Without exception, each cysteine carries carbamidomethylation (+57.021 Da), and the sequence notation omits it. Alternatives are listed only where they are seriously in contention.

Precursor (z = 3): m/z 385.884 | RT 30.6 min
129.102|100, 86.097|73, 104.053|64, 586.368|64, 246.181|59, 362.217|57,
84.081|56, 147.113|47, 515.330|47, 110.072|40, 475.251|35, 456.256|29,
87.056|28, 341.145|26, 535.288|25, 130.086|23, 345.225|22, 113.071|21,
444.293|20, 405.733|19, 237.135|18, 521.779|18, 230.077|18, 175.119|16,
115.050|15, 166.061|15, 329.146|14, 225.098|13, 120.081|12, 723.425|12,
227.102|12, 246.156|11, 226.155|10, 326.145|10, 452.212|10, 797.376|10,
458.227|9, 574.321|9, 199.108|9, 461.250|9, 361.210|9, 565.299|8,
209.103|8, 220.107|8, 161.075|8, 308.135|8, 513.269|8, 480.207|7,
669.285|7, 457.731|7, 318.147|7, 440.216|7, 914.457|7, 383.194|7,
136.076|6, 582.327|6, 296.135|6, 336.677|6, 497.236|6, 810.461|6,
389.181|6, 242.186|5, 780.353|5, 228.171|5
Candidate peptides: {"IKPENVNDVK": "99%"}
Modified residues: none
Chemical formula: C50H86N14O17
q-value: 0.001
Protein match: Putative lipoprotein (PBR_1964, D8DWD4)
Position in protein: 310-319
Organism: Segatella baroniae
Observed mass: 1154.630 Da
Specificity: one end was not made by the enzyme
Residues the ladder does not order: P3-N5
Marked peaks: 147.113 is y1; 246.181 is y2; 361.210 is y3; 475.251 is y4; 574.321 is y5; 914.457 is y8; 457.731 is y8++; 521.779 is y9++; 242.186 is b2; 582.327 is b5; 129.102 is y1-H2O; 130.086 is y1-NH3; 228.171 is y2-H2O; 458.227 is y4-NH3; 513.269 is y9-NH3++; 565.299 is b5-NH3; 329.146 is int(VND); 341.145 is int(PEN); 440.216 is int(PENV); 669.285 is int(PENVND); 84.081 is immonium K-NH3; 86.097 is immonium L/I; 87.056 is immonium N

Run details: Species sampled: Segatella baroniae B14. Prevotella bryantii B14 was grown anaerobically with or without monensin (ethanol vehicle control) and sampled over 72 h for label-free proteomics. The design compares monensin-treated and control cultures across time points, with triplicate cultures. Conditions of this sample: strain: B14; material: cells; medium: M2-B. The digesting enzyme was trypsin. Acquisition details: instrument Q Exactive HF, fragmentation HCD.